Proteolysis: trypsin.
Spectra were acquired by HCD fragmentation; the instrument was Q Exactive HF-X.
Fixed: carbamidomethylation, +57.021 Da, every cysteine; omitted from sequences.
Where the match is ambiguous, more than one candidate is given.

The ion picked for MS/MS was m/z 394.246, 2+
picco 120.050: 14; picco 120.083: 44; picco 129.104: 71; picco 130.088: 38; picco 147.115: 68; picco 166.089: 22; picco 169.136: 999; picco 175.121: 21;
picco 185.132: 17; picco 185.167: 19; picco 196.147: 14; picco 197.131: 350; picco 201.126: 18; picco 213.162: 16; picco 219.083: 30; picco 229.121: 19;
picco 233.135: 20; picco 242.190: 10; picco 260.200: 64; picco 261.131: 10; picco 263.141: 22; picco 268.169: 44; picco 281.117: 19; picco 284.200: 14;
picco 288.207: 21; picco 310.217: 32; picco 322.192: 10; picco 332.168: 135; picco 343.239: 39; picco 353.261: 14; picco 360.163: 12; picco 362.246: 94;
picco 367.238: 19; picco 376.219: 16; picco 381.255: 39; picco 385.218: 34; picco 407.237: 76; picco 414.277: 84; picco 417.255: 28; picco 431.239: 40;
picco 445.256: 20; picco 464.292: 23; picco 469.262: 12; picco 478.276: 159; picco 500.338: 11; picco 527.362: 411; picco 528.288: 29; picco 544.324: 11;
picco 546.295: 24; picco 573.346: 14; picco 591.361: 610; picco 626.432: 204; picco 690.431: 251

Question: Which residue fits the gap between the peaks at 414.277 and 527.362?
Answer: Here the gap is 113.085, a match for leucine or isoleucine (L/I) with its residue mass of 113.084.

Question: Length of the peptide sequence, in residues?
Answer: 7 residues long.

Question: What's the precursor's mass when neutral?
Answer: 786.477 Da, which is the difference m/z − 1.00728 multiplied by 2.

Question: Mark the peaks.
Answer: [(147.115, "y1 +K"), (414.277, "y4 +GIP"), (527.362, "y5 +I"), (261.131, "b2 +M[Oxidation]L"), (431.239, "b4 +IG"), (544.324, "b5 +I"), (129.104, "y1-H2O"), (130.088, "y1-NH3"), (197.131, "b2-CH4SO"), (310.217, "b3-CH4SO"), (367.238, "b4-CH4SO"), (120.050, "a1"), (233.135, "a2"), (362.246, "prec-CH4SO 2+")]

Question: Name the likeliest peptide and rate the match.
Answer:
1. M[Oxidation]LIGIPK (99%)

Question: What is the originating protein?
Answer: Alanine dehydrogenase (ald, A0AAW9JKQ8, Carnobacterium maltaromaticum), residues 1 to 7.